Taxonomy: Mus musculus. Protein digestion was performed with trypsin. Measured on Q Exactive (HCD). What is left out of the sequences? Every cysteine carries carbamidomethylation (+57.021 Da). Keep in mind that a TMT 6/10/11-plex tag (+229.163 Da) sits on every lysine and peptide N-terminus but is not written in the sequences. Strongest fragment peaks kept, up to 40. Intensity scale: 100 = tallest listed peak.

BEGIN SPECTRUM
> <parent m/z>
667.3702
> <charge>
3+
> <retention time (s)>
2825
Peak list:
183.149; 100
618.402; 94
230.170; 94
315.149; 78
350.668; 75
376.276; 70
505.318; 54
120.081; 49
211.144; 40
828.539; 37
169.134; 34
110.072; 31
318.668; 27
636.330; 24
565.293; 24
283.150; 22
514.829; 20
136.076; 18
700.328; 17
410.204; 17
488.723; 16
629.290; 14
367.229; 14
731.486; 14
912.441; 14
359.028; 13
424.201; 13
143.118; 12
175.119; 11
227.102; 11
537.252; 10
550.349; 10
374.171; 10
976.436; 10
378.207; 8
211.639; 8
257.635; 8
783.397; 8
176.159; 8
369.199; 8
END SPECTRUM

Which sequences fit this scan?
M[Oxidation]HDAFEPVPILEK
Certainty: confident, 99%

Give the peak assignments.
* 183.149 = int PI-28
* 618.402 = y3
* 230.170 = tag ion
* 315.149 = b3^2
* 350.668 = b4^2
* 376.276 = y1
* 505.318 = y2
* 120.081 = Imm-F
* 211.144 = int PI
* 828.539 = y5
* 110.072 = Imm-H
* 636.330 = b4-64
* 565.293 = b3-64
* 700.328 = b4
* 488.723 = b6^2
* 629.290 = b3
* 731.486 = y4
* 912.441 = b6-64
* 424.201 = b5^2
* 227.102 = int EP
* 537.252 = b7^2
* 374.171 = int FEP
* 976.436 = b6
* 257.635 = b2^2
* 783.397 = b5-64

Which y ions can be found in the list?
y1, y2, y3, y4 and y5.

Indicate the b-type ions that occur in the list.
b2, b3, b4, b5, b6 and b7.

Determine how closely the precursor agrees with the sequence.
From the calculated m/z, 667.3691, an error of +1.7 ppm follows.